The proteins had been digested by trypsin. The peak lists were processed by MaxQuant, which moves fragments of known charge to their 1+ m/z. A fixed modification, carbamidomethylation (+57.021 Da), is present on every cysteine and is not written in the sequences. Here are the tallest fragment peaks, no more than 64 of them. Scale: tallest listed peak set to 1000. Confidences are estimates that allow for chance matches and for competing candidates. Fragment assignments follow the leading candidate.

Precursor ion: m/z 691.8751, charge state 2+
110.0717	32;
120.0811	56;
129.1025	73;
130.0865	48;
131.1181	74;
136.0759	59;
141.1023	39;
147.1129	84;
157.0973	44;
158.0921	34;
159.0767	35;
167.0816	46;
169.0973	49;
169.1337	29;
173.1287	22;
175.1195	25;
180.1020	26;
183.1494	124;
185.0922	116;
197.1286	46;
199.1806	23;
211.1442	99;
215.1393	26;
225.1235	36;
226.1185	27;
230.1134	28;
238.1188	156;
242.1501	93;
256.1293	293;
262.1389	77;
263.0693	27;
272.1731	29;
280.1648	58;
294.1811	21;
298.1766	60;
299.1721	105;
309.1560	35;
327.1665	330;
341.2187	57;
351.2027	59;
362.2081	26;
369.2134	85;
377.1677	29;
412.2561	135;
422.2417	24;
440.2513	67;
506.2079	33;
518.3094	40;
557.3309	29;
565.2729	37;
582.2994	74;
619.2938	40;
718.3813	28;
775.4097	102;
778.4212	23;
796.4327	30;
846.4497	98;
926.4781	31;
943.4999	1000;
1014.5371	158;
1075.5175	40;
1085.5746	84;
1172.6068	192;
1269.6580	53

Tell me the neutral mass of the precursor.
1381.736 Da, obtained as 2 × (m/z − 1.00728).

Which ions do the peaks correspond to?
y3+ +PVF at 362.2081, y4+ +R at 518.3094, y7+ +GAE at 775.4097, y8+ +A at 846.4497, y9+ +P at 943.4999, y10+ +A at 1014.5371, y11+ +A at 1085.5746, y12+ +S at 1172.6068, y13+ +P at 1269.6580, b2+ +LP at 211.1442, b3+ +S at 298.1766, b4+ +A at 369.2134, b5+ +A at 440.2513, y9-NH3+ at 926.4781, b3-H2O+ at 280.1648, b4-H2O+ at 351.2027, b5-H2O+ at 422.2417, a2+ at 183.1494, a4+ at 341.2187, a5+ at 412.2561, int(AP-CO) at 141.1023, int(PS-CO) at 157.0973, int(SA) at 159.0767, int(PS-H2O) at 167.0816, int(AP) at 169.0973, int(PV-CO) at 169.1337, int(PS) at 185.0922, int(PV) at 197.1286, int(PAG) at 226.1185, int(SAA) at 230.1134, int(PSA-H2O) at 238.1188, int(PSA) at 256.1293, int(PSAA) at 327.1665, int(PAGAER) at 582.2994, immonium F at 120.0811

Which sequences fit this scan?
* LPSAAPAGAERPVF: 99%

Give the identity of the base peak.
That's y9+ at m/z 943.4999, in other words the last 9 residues (PAGAERPVF), charge 1+.

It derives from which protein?
Fatty acid synthase (SFRICE_016610, A0A2H1WN88, Spodoptera frugiperda), residues 2190 to 2203; number of other genes with the same peptide: 1.